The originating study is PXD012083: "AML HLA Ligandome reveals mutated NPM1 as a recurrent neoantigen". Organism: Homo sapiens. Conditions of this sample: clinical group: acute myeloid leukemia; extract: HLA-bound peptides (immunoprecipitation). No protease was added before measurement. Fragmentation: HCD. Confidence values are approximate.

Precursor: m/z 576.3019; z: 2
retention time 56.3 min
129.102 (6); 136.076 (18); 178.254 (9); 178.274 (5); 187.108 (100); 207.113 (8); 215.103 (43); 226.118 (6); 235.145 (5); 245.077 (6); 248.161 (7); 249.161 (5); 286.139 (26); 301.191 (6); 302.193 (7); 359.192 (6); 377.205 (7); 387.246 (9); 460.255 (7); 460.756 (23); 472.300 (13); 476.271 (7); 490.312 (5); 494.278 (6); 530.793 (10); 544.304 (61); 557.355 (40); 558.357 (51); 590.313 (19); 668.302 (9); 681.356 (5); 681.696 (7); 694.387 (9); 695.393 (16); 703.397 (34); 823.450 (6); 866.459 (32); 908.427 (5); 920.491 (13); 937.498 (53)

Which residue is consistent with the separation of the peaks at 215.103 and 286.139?
Observed difference: 71.036. Matching residue: alanine (A). Residue mass: 71.037.

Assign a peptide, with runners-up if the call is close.
  DVAYINVETK (confidence 0.99)

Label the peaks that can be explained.
248.161 is y2 | 377.205 is y3 | 476.271 is y4 | 590.313 is y5 | 703.397 is y6 | 866.459 is y7 | 937.498 is y8 | 215.103 is b2 | 286.139 is b3 | 129.102 is y1-H2O | 359.192 is y3-H2O | 187.108 is a2 | 136.076 is Imm-Y

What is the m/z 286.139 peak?
The signal at m/z 286.139 corresponds to b3, namely the first 3 residues (DVA), charge 1+.

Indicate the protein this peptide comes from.
GSK3B-interacting protein (GSKIP, Q9P0R6), residues 62 to 71.

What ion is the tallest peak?
m/z 187.108 is assigned as a2, that is, the first 2 residues (DV), charge 1+, minus CO.

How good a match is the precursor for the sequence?
Expected m/z 576.3008; deviation +1.9 ppm.